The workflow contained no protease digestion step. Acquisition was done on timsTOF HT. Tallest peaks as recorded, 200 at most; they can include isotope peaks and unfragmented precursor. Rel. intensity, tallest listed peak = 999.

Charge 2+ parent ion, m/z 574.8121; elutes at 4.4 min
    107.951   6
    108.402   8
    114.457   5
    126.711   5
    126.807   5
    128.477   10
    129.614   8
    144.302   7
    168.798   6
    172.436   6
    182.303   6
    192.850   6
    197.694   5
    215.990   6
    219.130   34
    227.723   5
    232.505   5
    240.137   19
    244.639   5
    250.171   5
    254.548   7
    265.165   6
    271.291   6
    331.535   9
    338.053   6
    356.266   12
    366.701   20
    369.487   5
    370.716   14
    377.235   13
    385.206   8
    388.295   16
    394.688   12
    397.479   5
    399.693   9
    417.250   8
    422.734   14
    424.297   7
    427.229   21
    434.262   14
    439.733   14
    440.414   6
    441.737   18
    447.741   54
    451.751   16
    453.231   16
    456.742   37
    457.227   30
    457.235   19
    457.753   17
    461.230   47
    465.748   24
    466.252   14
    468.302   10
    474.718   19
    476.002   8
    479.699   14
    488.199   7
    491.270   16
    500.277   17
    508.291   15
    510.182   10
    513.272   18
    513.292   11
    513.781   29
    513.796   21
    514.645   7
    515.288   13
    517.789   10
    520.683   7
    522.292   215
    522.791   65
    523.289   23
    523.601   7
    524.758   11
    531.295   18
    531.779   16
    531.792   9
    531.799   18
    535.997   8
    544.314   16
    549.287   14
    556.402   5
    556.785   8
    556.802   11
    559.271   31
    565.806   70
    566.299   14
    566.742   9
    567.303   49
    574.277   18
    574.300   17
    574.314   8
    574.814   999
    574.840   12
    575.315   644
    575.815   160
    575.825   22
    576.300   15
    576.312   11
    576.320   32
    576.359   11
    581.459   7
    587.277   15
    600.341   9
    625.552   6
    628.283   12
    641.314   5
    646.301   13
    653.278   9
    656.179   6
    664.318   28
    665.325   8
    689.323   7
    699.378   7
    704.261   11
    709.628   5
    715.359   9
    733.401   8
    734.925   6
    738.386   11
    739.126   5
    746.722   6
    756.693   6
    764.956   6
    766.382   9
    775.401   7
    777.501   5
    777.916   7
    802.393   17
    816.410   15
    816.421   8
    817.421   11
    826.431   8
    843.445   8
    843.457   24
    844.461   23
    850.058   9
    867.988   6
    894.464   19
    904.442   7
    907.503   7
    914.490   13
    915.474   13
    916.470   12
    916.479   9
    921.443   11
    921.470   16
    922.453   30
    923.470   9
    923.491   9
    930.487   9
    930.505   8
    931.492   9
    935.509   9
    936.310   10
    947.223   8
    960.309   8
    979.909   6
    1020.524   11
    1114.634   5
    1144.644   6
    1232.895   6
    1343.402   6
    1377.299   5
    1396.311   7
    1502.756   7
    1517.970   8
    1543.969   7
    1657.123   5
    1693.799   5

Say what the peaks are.
y2 +LS (219.130), y4 +KS (434.262), y5 +D (549.287), y6 +D (664.318), y8 +KE (921.443), y8 2+ (461.230), y9 +V (1020.524), b3 +KVK (356.266), b5 +ED (600.341), b6 +D (715.359), b7 +K (843.457), b8 +S (930.487), b8 2+ (465.748), b9 2+ +L (522.292), y6-H2O (646.301), y8-NH3 (904.442), b7-NH3 (826.431), b8-H2O 2+ (456.742), b8-NH3 2+ (457.235), b9-H2O 2+ (513.292), b9-NH3 2+ (513.781), precursor-H2O 2+ (565.806), precursor-NH3 2+ (566.299), precursor 2+ (574.814), internal-KEDD (488.199), b8 2+ 13C (466.252), b9 2+ 13C (522.791), b9 2+ 13C2 (523.289), precursor 2+ 13C (575.315), precursor 2+ 13C2 (575.815), precursor 2+ 13C3 (576.312), y6 13C (665.325), b7 13C (844.461), b8 13C (931.492)

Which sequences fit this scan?
KVKEDDKSLS - 0.99

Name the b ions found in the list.
b3, b5, b6, b7, b8 and b9.